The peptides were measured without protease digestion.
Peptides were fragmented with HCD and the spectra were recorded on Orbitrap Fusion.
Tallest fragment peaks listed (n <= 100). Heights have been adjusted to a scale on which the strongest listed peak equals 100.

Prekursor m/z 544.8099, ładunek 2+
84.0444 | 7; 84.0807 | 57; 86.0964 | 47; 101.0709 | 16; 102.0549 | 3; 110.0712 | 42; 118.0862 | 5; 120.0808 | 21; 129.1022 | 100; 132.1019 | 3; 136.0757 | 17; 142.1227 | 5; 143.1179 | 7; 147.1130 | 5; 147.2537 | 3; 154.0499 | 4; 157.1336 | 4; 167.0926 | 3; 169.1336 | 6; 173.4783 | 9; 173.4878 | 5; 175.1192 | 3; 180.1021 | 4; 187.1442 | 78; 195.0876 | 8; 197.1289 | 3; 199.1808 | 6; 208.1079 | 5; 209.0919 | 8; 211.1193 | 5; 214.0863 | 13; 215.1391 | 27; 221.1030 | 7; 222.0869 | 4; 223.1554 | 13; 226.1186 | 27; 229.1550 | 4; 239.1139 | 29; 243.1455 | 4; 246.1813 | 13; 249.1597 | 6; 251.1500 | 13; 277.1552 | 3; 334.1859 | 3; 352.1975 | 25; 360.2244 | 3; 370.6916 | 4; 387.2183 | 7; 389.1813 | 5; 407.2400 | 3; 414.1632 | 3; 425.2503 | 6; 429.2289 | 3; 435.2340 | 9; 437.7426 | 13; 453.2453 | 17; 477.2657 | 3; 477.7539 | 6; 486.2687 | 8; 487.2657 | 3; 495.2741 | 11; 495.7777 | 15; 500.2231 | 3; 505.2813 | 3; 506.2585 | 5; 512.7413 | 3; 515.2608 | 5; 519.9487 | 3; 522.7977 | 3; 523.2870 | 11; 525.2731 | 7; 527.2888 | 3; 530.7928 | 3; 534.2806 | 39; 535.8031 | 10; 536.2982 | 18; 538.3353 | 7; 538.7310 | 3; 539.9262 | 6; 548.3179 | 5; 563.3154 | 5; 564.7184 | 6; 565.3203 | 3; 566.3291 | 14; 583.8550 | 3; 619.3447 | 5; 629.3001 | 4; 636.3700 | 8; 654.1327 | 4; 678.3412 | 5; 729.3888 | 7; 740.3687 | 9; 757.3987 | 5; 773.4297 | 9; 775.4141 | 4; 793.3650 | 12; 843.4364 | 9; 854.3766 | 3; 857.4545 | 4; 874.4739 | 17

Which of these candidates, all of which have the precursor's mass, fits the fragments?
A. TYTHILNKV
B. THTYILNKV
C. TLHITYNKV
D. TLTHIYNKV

(D)
In terms of matched b and y ions, the counts are 6 for A, 7 for B, 12 for C and 15 for D.

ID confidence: near certain
Marked peaks: 187.14 is a2 | 84.08 is imm. K-NH3 | 86.10 is imm. L/I | 110.07 is imm. H | 215.14 is b2 | 352.20 is int. LTH | 536.30 is precursor-NH3²⁺ | 453.25 is b4 | 874.47 is y7 | 136.08 is imm. Y | 566.33 is b5 | 437.74 is y7²⁺ | 246.18 is y2 | 523.29 is y4 | 535.80 is precursor-H2O²⁺ | 773.43 is y6 | 435.23 is b4-H2O | 843.44 is b7 | 636.37 is y5 | 486.27 is b8²⁺ | 729.39 is b6 | 387.22 is y6²⁺ | 538.34 is a5 | 477.75 is b8-NH3²⁺ | 425.25 is a4 | 619.34 is y5-NH3 | 515.26 is int. THIY | 548.32 is b5-H2O | 118.09 is y1 | 506.26 is y4-NH3 | 857.45 is y7-NH3 | 229.16 is y2-NH3 | 477.27 is b8-H2O²⁺ | 197.13 is b2-H2O | 334.19 is int. LTH-H2O | 429.23 is y7-NH3²⁺ | 360.22 is y3